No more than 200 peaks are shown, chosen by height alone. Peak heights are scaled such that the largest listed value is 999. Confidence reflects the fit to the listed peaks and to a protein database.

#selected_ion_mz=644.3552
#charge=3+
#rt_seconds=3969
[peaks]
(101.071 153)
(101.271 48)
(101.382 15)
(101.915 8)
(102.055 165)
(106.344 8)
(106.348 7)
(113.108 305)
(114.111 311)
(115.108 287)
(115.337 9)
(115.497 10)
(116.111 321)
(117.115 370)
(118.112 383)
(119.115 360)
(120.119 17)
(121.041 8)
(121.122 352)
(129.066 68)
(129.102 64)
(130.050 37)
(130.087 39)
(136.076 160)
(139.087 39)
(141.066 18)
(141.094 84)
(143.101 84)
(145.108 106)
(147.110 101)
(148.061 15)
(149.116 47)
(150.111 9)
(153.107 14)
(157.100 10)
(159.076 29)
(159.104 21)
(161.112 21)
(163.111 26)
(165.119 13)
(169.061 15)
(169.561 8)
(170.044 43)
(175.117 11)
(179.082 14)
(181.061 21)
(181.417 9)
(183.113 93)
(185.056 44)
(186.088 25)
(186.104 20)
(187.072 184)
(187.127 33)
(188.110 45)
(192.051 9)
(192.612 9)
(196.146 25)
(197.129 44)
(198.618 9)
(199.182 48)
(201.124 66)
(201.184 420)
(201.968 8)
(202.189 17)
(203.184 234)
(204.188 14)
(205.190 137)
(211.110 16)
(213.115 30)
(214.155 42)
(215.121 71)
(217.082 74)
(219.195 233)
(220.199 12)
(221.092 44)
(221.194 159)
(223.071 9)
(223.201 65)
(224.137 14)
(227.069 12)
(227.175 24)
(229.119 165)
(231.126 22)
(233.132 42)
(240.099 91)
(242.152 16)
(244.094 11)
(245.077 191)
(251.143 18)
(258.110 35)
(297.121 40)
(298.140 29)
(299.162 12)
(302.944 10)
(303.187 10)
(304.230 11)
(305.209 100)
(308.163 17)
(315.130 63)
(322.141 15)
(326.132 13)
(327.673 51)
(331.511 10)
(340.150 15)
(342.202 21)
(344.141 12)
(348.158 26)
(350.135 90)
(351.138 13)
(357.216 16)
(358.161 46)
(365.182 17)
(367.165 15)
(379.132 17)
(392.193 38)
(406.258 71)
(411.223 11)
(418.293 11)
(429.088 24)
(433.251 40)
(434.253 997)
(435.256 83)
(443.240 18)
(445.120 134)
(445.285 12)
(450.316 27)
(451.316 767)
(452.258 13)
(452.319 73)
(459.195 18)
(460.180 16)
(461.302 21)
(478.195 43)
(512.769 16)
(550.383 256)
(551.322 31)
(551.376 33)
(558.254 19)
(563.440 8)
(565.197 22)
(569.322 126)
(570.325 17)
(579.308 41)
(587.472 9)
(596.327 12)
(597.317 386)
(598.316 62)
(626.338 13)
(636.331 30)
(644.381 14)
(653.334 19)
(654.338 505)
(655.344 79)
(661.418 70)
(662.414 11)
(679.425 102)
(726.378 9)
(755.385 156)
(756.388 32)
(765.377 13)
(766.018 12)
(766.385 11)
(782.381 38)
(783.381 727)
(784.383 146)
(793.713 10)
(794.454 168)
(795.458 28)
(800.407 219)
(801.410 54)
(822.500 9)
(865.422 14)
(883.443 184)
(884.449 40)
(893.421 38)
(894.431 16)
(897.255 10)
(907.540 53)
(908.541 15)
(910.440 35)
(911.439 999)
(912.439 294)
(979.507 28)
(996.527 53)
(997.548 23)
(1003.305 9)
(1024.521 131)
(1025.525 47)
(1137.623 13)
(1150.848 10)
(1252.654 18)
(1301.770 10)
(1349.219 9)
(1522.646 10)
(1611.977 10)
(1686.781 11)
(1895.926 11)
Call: (+304.21)-EYGEQILDEVK(+304.21)
Conf.: 99%
Molecular formula: C72[13C]14H139N19[15N]2O28
Calculated mass: 1930.0509 Da
Mass error: -3.7 ppm
Matched intensity: 73%
Cleavages seen: 10 of 10
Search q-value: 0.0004
From protein: NIMA-related kinase 3 (Nek3, D3ZTD6)
Fragment annotation:
101.071,immonium Q
102.055,immonium E
113.108,reporter
114.111,reporter
115.108,reporter
116.111,reporter
117.115,reporter
118.112,reporter
119.115,reporter
120.119,reporter
121.122,reporter
136.076,immonium Y
159.076,int(GE-CO)
169.061,int(GE-H2O)
187.072,int(GE)
199.182,int(IL-CO)
201.124,int(LD-CO)
214.155,int(QI-CO)
217.082,int(DE-CO)
221.092,int(YG)
227.069,int(DE-H2O)
227.175,int(IL)
229.119,int(LD)
240.099,int(EQ-H2O)
242.152,int(QI)
245.077,int(DE)
258.110,int(EQ)
297.121,int(GEQ-H2O)
305.209,tag ion
315.130,int(GEQ)
326.132,int(DEV-H2O)
340.150,int(LDE-H2O)
342.202,int(ILD)
344.141,int(DEV)
350.135,int(YGE)
351.138,int(YGE) M+1
358.161,int(LDE)
406.258,a1+
434.253,b1+
435.256,b1+ M+1
451.316,y1+
452.319,y1+ M+1
478.195,int(YGEQ)
550.383,y2+
569.322,a2+
570.325,a2+ M+1
579.308,b2-H2O+
597.317,b2+
598.316,b2+ M+1
626.338,a3+
636.331,b3-H2O+
654.338,b3+
655.344,b3+ M+1
661.418,y3-H2O+
662.414,y3-H2O+ M+1
679.425,y3+
755.385,a4+
756.388,a4+ M+1
765.377,b4-H2O+
766.385,b4-H2O+ M+1
783.381,b4+
784.383,b4+ M+1
794.454,y4+
795.458,y4+ M+1
883.443,a5+
884.449,a5+ M+1
893.421,b5-H2O+
894.431,b5-H2O+ M+1
907.540,y5+
908.541,y5+ M+1
911.439,b5+
912.439,b5+ M+1
996.527,a6+
1024.521,b6+
1025.525,b6+ M+1

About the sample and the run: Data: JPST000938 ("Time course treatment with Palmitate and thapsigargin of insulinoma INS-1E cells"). This sample is of Rattus rattus origin. Digested with trypsin. Acquisition: HCD on LTQ Orbitrap Velos.